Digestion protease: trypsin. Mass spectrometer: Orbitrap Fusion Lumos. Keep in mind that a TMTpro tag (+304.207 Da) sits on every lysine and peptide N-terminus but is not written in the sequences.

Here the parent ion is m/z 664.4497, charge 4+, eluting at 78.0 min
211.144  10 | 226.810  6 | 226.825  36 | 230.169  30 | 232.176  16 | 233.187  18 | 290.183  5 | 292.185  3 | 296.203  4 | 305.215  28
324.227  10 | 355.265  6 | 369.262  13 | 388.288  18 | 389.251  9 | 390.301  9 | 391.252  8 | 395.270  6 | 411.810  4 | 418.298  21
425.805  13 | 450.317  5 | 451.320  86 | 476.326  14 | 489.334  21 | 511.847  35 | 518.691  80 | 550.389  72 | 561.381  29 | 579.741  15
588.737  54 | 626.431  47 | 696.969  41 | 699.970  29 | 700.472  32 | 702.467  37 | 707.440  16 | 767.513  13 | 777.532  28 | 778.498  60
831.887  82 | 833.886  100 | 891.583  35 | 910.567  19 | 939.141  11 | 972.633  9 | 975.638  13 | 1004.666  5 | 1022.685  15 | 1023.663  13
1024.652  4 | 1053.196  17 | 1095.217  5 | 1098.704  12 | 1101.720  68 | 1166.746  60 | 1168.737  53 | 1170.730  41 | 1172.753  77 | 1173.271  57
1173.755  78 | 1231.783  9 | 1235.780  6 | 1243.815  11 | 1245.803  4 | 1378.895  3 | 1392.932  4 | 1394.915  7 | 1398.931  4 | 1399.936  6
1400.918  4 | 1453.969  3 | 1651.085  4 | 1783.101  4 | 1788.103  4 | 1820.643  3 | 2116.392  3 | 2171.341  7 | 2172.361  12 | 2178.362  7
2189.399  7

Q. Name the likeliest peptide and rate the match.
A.
1) KLTAVKPIIIDVK (high)

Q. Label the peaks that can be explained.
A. 305.215 cleaved tag, 324.227 PII internal, 369.262 b1++, 425.805 b2++, 451.320 y1, 476.326 b3++, 511.847 b4++, 518.691 b6+++, 550.389 y2, 561.381 b5++, 588.737 b8+++, 626.431 b9+++, 700.472 AVKP internal, 702.467 b11+++, 767.513 y8++, 777.532 b6++, 778.498 y4, 891.583 y5, 939.141 b9++, 1004.666 y6, 1022.685 b4, 1053.196 b11++, 1101.720 y7